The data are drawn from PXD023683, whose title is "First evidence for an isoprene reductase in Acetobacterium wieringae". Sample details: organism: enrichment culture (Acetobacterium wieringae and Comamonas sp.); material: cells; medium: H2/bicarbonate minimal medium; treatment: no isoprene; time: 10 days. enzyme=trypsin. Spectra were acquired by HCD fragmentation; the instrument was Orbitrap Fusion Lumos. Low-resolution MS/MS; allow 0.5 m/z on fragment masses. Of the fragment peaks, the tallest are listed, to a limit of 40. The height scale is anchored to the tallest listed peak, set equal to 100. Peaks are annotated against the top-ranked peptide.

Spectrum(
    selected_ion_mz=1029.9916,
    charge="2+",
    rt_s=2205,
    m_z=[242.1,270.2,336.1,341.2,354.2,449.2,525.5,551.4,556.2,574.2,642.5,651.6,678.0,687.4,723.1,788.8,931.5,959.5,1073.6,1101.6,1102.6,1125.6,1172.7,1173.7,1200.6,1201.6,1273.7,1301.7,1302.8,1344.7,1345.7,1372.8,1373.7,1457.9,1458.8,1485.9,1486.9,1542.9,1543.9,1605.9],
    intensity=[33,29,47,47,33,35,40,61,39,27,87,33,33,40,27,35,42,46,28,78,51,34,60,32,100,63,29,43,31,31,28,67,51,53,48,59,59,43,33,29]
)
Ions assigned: y3 +DGY (354.2) | y5 +GY (574.2) | y6 +L (687.4) | b8 (959.5) | b10 +AA (1101.6) | b10(2+) (551.4) | b11 +V (1200.6) | b12 +T (1301.7) | b12(2+) (651.6) | b13 +A (1372.8) | b14 +L (1485.9) | b15 +G (1542.9) | a8 (931.5) | a10 (1073.6) | a12 (1273.7) | b10 13C (1102.6) | b11 13C (1201.6) | b12 13C (1302.8) | b13 13C (1373.7) | b14 13C (1486.9) | b15 13C (1543.9)
Top hit: AYPDRENIAAVTALGYDGY (fairly high, 90%)
Modifications: none
Formula: C92H135N23O31
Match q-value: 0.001
Precursor neutral mass: 2057.969 Da
Specificity: one end was not made by the enzyme
Order not fixed by the main ion series: A1-I8, D17-Y19